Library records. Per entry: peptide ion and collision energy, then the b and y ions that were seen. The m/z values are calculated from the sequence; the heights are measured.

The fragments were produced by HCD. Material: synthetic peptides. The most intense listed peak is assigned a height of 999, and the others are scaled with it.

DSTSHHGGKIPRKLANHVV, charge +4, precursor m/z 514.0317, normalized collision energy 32
118.086 ; intensité 106 y1
203.066 ; intensité 336 b2
217.155 ; intensité 261 y2
304.114 ; intensité 9 b3
333.136 ; intensité 18 b6^2+
354.214 ; intensité 19 y3
454.204 ; intensité 18 b9^2+
463.621 ; intensité 48 y13^3+
468.257 ; intensité 28 y4
509.307 ; intensité 171 y14^3+
517.317 ; intensité 97 y9^2+
528.205 ; intensité 47 b5
539.294 ; intensité 41 y5
554.994 ; intensité 208 y15^3+
567.304 ; intensité 45 b16^3+
573.859 ; intensité 76 y10^2+
584.004 ; intensité 359 y16^3+
612.991 ; intensité 999 b17^3+
617.687 ; intensité 627 y17^3+
646.013 ; intensité 44 b18^3+
646.698 ; intensité 189 y18^3+
665.264 ; intensité 26 b6
666.417 ; intensité 35 y12^2+
694.928 ; intensité 187 y13^2+
763.457 ; intensité 162 y14^2+
850.453 ; intensité 20 b16^2+

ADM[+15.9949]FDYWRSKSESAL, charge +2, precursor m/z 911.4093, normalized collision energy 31
187.071 ; intensité 150 b2
203.139 ; intensité 181 y2
290.171 ; intensité 150 y3
334.107 ; intensité 999 b3
596.202 ; intensité 360 b5
702.306 ; intensité 174 b11^2+
721.373 ; intensité 233 y7
766.827 ; intensité 276 b12^2+
810.343 ; intensité 320 b13^2+
818.377 ; intensité 444 y13^2+
877.474 ; intensité 357 y8
1063.553 ; intensité 399 y9
1101.446 ; intensité 184 b8
1226.616 ; intensité 449 y10
1341.643 ; intensité 423 y11
1488.712 ; intensité 213 y12

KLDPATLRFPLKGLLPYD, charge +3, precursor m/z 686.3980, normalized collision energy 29
134.045 ; intensité 232 y1
242.186 ; intensité 117 b2
297.108 ; intensité 193 y2
357.213 ; intensité 404 b3
394.161 ; intensité 999 y3
507.245 ; intensité 75 y4
521.806 ; intensité 47 b9^2+
690.922 ; intensité 39 b12^2+
719.432 ; intensité 64 b13^2+
739.435 ; intensité 31 b7
775.974 ; intensité 155 b14^2+
832.517 ; intensité 525 b15^2+
850.990 ; intensité 376 y15^2+
908.504 ; intensité 151 y16^2+
965.046 ; intensité 106 y17^2+

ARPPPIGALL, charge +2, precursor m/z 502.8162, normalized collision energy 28
132.102 ; intensité 71 y1
228.146 ; intensité 113 b2
245.186 ; intensité 162 y2
260.156 ; intensité 49 b5^2+
316.223 ; intensité 4 y3
316.698 ; intensité 16 b6^2+
325.198 ; intensité 11 b3
345.208 ; intensité 143 b7^2+
373.245 ; intensité 4 y4
380.727 ; intensité 311 b8^2+
422.251 ; intensité 6 b4
437.269 ; intensité 39 b9^2+
519.304 ; intensité 3 b5
583.381 ; intensité 17 y6
632.388 ; intensité 82 b6
680.434 ; intensité 47 y7
689.409 ; intensité 342 b7
760.446 ; intensité 999 b8
777.487 ; intensité 123 y8
873.531 ; intensité 148 b9

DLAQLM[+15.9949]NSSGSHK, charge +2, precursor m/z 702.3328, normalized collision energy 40
147.113 ; intensité 201 y1
229.118 ; intensité 999 b2
284.172 ; intensité 306 y2
300.155 ; intensité 286 b3
371.204 ; intensité 120 y3
428.225 ; intensité 226 y4
432.187 ; intensité 39 y8^2+
488.729 ; intensité 22 y9^2+
515.257 ; intensité 204 y5
541.298 ; intensité 41 b5
552.759 ; intensité 14 y10^2+
602.289 ; intensité 226 y6
716.332 ; intensité 258 y7
863.368 ; intensité 138 y8
976.440 ; intensité 113 b9
976.452 ; intensité 113 y9

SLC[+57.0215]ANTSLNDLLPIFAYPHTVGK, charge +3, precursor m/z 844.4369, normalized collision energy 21
201.123 ; intensité 133 b2
204.134 ; intensité 41 y2
361.154 ; intensité 248 b3
404.250 ; intensité 42 y4
432.191 ; intensité 105 b4
510.269 ; intensité 54 y9^2+
546.234 ; intensité 63 b5
615.338 ; intensité 999 y11^2+
638.362 ; intensité 187 y6
647.282 ; intensité 86 b6
671.880 ; intensité 61 y12^2+
734.314 ; intensité 29 b7
801.425 ; intensité 127 y7
842.956 ; intensité 120 y15^2+
872.462 ; intensité 117 y8
899.499 ; intensité 174 y16^2+
943.015 ; intensité 324 y17^2+
993.538 ; intensité 261 y18^2+
1019.531 ; intensité 138 y9
1050.560 ; intensité 388 y19^2+
1076.468 ; intensité 101 b10
1086.078 ; intensité 412 y20^2+
1166.094 ; intensité 325 y21^2+
1189.552 ; intensité 115 b11
1229.668 ; intensité 635 y11
1302.636 ; intensité 207 b12
1342.752 ; intensité 50 y12

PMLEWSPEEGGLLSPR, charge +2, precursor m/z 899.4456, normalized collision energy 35
175.119 ; intensité 441 y1
229.101 ; intensité 759 b2
272.172 ; intensité 170 y2
342.185 ; intensité 331 b3
359.204 ; intensité 163 y3
471.227 ; intensité 382 b4
642.393 ; intensité 63 y6
657.307 ; intensité 78 b5
699.415 ; intensité 222 y7
744.339 ; intensité 78 b6
957.500 ; intensité 95 y9
1054.553 ; intensité 999 y10
1141.585 ; intensité 824 y11
1327.664 ; intensité 469 y12
1456.707 ; intensité 237 y13
1569.791 ; intensité 108 y14